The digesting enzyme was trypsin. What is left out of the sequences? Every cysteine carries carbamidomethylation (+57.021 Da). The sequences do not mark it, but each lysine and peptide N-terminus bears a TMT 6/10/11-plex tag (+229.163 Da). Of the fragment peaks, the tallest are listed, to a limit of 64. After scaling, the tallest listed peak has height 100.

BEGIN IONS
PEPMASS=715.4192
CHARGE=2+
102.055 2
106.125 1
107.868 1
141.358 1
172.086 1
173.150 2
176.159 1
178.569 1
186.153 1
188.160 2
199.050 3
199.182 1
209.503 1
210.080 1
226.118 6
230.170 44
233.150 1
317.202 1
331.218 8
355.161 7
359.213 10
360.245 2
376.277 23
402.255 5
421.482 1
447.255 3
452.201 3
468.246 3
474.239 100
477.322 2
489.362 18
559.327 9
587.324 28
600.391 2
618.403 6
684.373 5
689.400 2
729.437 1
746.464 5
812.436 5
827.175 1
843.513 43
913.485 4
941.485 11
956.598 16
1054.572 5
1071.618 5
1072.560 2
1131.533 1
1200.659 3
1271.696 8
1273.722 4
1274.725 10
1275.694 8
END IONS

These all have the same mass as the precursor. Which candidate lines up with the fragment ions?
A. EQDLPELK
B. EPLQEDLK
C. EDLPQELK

C = EDLPQELK. Count of matched b and y ions: 8 for A, 6 for B and 14 for C.

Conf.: 0.99
What each peak is: 376.277 y1; 489.362 y2; 618.403 y3; 746.464 y4; 843.513 y5; 956.598 y6; 1071.618 y7; 359.213 b1; 474.239 b2; 587.324 b3; 684.373 b4; 812.436 b5; 941.485 b6; 1054.572 b7; 600.391 y3-H2O; 729.437 y4-NH3; 331.218 a1; 559.327 a3; 913.485 a6; 226.118 int(PQ); 355.161 int(PQE); 468.246 int(LPQE); 102.055 immonium E; 230.170 cleaved tag